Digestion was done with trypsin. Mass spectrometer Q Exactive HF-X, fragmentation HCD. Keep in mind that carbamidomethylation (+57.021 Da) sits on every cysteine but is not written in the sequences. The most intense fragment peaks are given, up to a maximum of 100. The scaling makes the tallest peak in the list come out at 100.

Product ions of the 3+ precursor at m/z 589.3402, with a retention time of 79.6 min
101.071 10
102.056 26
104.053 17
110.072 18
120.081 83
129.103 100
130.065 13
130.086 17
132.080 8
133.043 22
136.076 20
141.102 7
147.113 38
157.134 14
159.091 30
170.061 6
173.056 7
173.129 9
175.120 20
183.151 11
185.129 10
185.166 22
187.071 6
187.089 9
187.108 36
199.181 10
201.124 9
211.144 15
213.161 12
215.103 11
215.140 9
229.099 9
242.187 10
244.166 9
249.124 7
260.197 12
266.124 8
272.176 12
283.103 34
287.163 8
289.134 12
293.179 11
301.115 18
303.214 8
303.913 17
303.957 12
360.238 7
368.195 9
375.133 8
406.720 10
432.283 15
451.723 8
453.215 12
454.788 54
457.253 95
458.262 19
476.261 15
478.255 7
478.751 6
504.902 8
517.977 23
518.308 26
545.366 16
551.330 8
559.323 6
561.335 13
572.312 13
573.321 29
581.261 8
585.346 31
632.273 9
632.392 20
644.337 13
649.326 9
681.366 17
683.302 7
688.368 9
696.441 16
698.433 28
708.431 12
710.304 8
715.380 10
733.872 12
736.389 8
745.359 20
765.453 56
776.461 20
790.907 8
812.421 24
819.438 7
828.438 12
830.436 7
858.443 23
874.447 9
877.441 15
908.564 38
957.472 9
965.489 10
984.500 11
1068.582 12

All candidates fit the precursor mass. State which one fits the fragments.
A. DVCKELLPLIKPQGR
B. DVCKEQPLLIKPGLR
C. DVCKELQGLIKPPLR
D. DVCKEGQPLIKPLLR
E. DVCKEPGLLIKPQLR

A fits best.

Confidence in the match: confident, 99%
Fragment annotation:
101.071	imm. Q
102.056	imm. E
133.043	imm. C(cam)
175.120	y1
187.108	a2
215.103	b2
293.179	y5++
375.133	b3
454.788	y8++
457.253	y4
478.255	b8++
517.977	y13+++
518.308	y13+++ isotope
585.346	y5
632.273	b5
632.392	y11++
696.441	y12++
698.433	y6
745.359	b6
776.461	y13++
858.443	b7
908.564	y8
1068.582	b9